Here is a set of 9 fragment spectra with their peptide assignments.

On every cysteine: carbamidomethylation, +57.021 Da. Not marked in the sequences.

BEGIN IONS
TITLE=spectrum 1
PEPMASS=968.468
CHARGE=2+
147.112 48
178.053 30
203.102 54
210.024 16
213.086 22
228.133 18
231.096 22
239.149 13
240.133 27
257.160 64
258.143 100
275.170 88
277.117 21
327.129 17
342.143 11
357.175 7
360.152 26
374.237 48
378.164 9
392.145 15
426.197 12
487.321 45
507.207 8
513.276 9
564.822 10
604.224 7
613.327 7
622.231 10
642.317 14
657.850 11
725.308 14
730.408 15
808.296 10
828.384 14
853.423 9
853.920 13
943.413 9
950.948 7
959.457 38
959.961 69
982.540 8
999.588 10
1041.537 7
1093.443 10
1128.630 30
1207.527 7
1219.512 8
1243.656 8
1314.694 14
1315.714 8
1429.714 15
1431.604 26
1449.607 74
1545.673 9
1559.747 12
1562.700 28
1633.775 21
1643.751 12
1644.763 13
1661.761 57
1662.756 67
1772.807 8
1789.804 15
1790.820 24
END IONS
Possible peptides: {"ETFEDADERLGADIVQK": "firm, 99%"}
Molecular formula: C82H130N22O32
Theoretical neutral mass: 1934.9222 Da
Bond coverage: 13 of 16
Ions assigned: {"147.11": "y1+", "275.17": "y2+", "374.24": "y3+", "487.32": "y4+", "730.41": "y7+", "999.59": "y9+", "1128.63": "y10+", "564.82": "y10++", "1243.66": "y11+", "1314.69": "y12+", "657.85": "y12++", "1429.71": "y13+", "853.42": "y15++", "231.10": "b2+", "378.16": "b3+", "507.21": "b4+", "622.23": "b5+", "808.30": "b7+", "1093.44": "b9+", "1449.61": "b13+", "725.31": "b13++", "1562.70": "b14+", "1661.76": "b15+", "1789.80": "b16+", "257.16": "y2-H2O+", "258.14": "y2-NH3+", "613.33": "y11-H2O++", "213.09": "b2-H2O+", "360.15": "b3-H2O+", "604.22": "b5-H2O+", "1431.60": "b13-H2O+", "1545.67": "b14-NH3+", "1643.75": "b15-H2O+", "203.10": "a2+", "959.46": "precursor-H2O++", "228.13": "internal VQ", "277.12": "internal FE", "357.18": "internal LGAD", "392.15": "internal FED", "853.92": "y15++ isotope", "959.96": "precursor-H2O++ isotope", "1644.76": "b15-H2O+ isotope", "1662.76": "b15+ isotope", "1790.82": "b16+ isotope"}

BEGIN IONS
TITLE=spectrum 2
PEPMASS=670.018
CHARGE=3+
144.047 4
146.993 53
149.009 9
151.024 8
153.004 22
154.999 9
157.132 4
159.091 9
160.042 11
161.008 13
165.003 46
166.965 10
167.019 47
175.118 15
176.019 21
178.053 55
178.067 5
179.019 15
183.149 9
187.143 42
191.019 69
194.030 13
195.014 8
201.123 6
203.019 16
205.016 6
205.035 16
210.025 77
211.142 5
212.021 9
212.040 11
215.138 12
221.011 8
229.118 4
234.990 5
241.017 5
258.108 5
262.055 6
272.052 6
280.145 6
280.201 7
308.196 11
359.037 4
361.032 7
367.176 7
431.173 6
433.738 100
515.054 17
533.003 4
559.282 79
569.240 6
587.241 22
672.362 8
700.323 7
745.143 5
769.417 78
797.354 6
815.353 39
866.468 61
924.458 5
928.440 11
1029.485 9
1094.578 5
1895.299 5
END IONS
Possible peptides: {"TLPTWSDIDLPPIPSAER": "good, 90%"}
Molecular formula: C91H142N22O29
Theoretical neutral mass: 2007.0313 Da
Bond coverage: 8 of 17
Ions assigned: {"175.12": "y1+", "559.28": "y5+", "280.15": "y5++", "672.36": "y6+", "769.42": "y7+", "866.47": "y8+", "433.74": "y8++", "1094.58": "y10+", "215.14": "b2+", "1029.49": "b9+", "187.14": "a2+", "308.20": "internal LPP", "431.17": "internal SDID", "587.24": "internal PTWSD", "700.32": "internal PTWSDI", "159.09": "immonium W"}

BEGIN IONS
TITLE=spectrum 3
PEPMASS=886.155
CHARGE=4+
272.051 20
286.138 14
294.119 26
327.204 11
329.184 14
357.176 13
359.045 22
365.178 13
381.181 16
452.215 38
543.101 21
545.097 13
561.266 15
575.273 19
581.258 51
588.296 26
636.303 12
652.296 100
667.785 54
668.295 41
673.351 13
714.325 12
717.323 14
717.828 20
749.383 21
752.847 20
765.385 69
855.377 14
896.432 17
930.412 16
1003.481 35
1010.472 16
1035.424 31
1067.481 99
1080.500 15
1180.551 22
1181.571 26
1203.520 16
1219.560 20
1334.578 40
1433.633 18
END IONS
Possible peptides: {"MSKEVEDSELADVAAVSAGNNDEIGNMIAEAM[Oxidation]SK": "good, 90%"}
Molecular formula: C143H237N39O59S3
Theoretical neutral mass: 3540.5906 Da
Bond coverage: 15 of 33
From protein: Chaperonin 60 subunit beta 1, chloroplastic (CPN60B1, P21240)
Ions assigned: {"381.18": "y3+", "452.22": "y4+", "581.26": "y5+", "652.30": "y6+", "765.39": "y7+", "896.43": "y8+", "1010.47": "y9+", "1067.48": "y10+", "1180.55": "y11+", "855.38": "y16++", "1035.42": "b9+", "1219.56": "b11+", "1334.58": "b12+", "667.79": "b12++", "1433.63": "b13+", "717.32": "b13++", "752.85": "b14++", "588.30": "y6-CH4SO+", "1003.48": "y10-CH4SO+", "286.14": "internal ADV", "329.18": "internal AAVS", "357.18": "internal ADVA", "717.83": "b13++ isotope"}

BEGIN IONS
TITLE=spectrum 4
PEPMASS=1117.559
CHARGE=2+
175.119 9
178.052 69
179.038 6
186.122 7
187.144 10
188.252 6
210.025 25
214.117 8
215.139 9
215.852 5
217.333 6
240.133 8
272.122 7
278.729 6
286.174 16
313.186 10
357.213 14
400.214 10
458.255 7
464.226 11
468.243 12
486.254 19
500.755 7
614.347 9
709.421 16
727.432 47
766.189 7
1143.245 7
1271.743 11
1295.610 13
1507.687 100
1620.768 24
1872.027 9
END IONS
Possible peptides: {"TIAAEKLPDLNCTTIESAMR": "good, 90%"}
Molecular formula: C93H160N26O33S2
Theoretical neutral mass: 2233.1083 Da
Bond coverage: 9 of 19
Ions assigned: {"175.12": "y1+", "464.23": "y4+", "1295.61": "y11+", "1507.69": "y13+", "1620.77": "y14+", "215.14": "b2+", "286.17": "b3+", "357.21": "b4+", "486.25": "b5+", "614.35": "b6+", "727.43": "b7+", "468.24": "b5-H2O+", "709.42": "b7-H2O+", "187.14": "a2+", "272.12": "internal AAE"}

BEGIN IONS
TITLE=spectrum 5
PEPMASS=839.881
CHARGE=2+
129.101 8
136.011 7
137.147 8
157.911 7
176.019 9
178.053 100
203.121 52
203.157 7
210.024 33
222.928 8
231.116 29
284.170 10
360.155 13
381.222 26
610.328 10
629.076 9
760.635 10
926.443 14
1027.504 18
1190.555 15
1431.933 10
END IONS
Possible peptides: {"MVEEYTGMQTQPHK": "firm, 99%"}
Molecular formula: C71H111N19O24S2
Theoretical neutral mass: 1677.7491 Da
Bond coverage: 8 of 13
Ions assigned: {"284.17": "y2+", "381.22": "y3+", "610.33": "y5+", "926.44": "y8+", "1027.50": "y9+", "1190.56": "y10+", "231.12": "b2+", "360.16": "b3+", "129.10": "y1-H2O+", "203.12": "a2+"}

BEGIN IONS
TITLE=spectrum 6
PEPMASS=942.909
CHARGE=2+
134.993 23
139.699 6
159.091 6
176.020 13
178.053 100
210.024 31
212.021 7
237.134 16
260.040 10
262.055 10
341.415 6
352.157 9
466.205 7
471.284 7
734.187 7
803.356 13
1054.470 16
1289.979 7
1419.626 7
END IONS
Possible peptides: {"VHDNPMHPDMYSQWK": "good, 90%"}
Molecular formula: C83H117N23O24S2
Theoretical neutral mass: 1883.8083 Da
Bond coverage: 4 of 14
Ions assigned: {"1054.47": "y8+", "1419.63": "y11+", "237.13": "b2+", "352.16": "b3+", "466.21": "b4+", "159.09": "immonium W"}

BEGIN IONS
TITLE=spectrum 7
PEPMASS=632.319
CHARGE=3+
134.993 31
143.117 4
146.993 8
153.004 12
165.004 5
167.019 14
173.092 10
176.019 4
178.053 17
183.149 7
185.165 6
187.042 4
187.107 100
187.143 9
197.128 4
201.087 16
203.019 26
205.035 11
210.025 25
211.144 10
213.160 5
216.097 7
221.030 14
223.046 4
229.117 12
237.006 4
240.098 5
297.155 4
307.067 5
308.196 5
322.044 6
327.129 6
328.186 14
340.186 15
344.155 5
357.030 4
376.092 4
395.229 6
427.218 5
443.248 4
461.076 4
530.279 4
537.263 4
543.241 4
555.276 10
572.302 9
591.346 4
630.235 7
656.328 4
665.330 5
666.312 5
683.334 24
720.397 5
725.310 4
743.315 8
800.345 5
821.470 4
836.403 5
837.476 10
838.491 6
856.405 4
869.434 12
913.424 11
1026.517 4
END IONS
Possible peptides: {"AEAGGDELLGLPLESQQPA": "good, 90%"}
Molecular formula: C81H131N21O31
Theoretical neutral mass: 1893.9320 Da
Bond coverage: 7 of 18
Ions assigned: {"187.11": "y2+", "869.43": "y8+", "201.09": "b2+", "630.24": "b7+", "743.32": "b8+", "856.41": "b9+", "913.42": "b10+", "1026.52": "b11+", "297.16": "y3-H2O+", "725.31": "b8-H2O+", "173.09": "a2+", "340.19": "internal PLE", "344.16": "internal SQQ", "427.22": "internal PLES", "555.28": "internal PLESQ", "683.33": "internal PLESQQ"}

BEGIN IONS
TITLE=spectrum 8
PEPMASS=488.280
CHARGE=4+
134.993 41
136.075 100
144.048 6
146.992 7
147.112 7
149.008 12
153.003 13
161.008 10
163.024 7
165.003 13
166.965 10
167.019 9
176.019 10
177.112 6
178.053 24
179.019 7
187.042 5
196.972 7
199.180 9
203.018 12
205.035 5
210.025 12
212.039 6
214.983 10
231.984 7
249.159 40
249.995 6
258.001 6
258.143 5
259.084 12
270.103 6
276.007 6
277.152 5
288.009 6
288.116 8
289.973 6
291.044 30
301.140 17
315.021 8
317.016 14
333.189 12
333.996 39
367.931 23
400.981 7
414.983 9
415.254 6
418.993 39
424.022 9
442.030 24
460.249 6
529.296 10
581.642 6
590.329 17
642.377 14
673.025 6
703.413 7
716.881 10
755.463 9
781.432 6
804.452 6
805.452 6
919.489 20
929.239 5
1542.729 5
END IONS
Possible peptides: {"YLIKTGELIDTIEKWK": "firm, 99%"}
Molecular formula: C92H148N20O26
Theoretical neutral mass: 1949.0874 Da
Bond coverage: 9 of 15
Ions assigned: {"147.11": "y1+", "333.19": "y2+", "590.33": "y4+", "703.41": "y5+", "804.45": "y6+", "919.49": "y7+", "460.25": "y7++", "716.88": "y12++", "277.15": "b2+", "805.45": "b7+", "249.16": "a2+", "288.12": "internal TGE", "136.08": "immonium Y"}

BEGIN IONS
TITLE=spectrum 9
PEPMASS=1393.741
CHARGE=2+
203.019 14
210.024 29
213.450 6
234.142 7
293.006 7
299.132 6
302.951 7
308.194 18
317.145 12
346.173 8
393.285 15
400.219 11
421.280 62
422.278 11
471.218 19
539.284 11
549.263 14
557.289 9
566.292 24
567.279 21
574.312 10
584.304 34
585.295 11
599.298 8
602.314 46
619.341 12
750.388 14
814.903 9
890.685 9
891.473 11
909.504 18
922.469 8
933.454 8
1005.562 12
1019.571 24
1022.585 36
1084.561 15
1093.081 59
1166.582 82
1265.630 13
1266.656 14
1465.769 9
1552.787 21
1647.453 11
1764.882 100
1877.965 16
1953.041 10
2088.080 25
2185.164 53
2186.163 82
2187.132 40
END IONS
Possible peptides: {"ATTTNLPPLLPDSSIVPFTAMQSAVSK": "good, 90%"}
Molecular formula: C124H204N30O40S
Theoretical neutral mass: 2785.4572 Da
Bond coverage: 11 of 26
Ions assigned: {"234.14": "y2+", "619.34": "y6+", "750.39": "y7+", "922.47": "y9+", "1166.58": "y11+", "1465.77": "y14+", "1552.79": "y15+", "1764.88": "y17+", "1877.97": "y18+", "2088.08": "y20+", "2185.16": "y21+", "1093.08": "y21++", "602.31": "b6+", "909.50": "b9+", "1022.59": "b10+", "1084.56": "y21-NH3++", "471.22": "b5-H2O+", "584.30": "b6-H2O+", "585.30": "b6-NH3+", "1005.56": "b10-NH3+", "299.13": "internal TTN-H2O", "308.19": "internal LPP", "317.15": "internal TTN", "346.17": "internal PFT", "421.28": "internal LPPL", "2186.16": "y21+ isotope"}

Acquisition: In terms of species, the sample is from Arabidopsis thaliana. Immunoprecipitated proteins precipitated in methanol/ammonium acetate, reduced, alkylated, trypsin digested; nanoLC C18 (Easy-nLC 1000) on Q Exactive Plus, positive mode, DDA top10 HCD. The enzyme used for digestion was trypsin.